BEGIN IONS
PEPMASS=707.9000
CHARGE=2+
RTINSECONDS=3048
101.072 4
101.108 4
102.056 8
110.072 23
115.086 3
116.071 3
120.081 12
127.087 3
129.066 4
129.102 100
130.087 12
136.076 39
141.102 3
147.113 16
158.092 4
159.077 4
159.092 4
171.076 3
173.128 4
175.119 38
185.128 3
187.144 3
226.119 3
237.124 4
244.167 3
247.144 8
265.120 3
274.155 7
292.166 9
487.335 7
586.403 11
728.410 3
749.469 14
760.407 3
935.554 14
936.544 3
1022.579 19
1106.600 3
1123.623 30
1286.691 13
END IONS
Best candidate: KYTSWYVALKR
Probability correct: 0.90
PTMs: none; Monoisotopic mass: 1413.7769 Da; Error: +6.1 ppm; Share of listed intensity explained: 50%; Bonds covered: 8 of 10; From protein: Fibroblast growth factor 2 (FGF2, P09038); Position in protein: 252-262; Observed mass: 1413.785 Da; Residues the ladder does not order: A8-K10
Ion assignments: 136.076 -> Y immonium, 175.119 -> y1, 1123.623 -> y9, 1022.579 -> y8, 935.554 -> y7, 749.469 -> y6, 1286.691 -> y10, 586.403 -> y5, 292.166 -> b2, 487.335 -> y4, 274.155 -> b2-H2O, 159.092 -> W immonium, 237.124 -> internal YT-CO, 101.108 -> a1, 158.092 -> y1-NH3, 1106.600 -> y9-NH3, 185.128 -> internal AL, 265.120 -> internal YT

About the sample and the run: Sample source (organism): Homo sapiens. Sample details: material: fibroblast cells; treatment: interleukin 1-beta; extract: nuclear protein fraction; method: data-dependent LC-MS/MS, Q Exactive, label-free. The proteins had been digested by trypsin. Method used for fragmentation: HCD.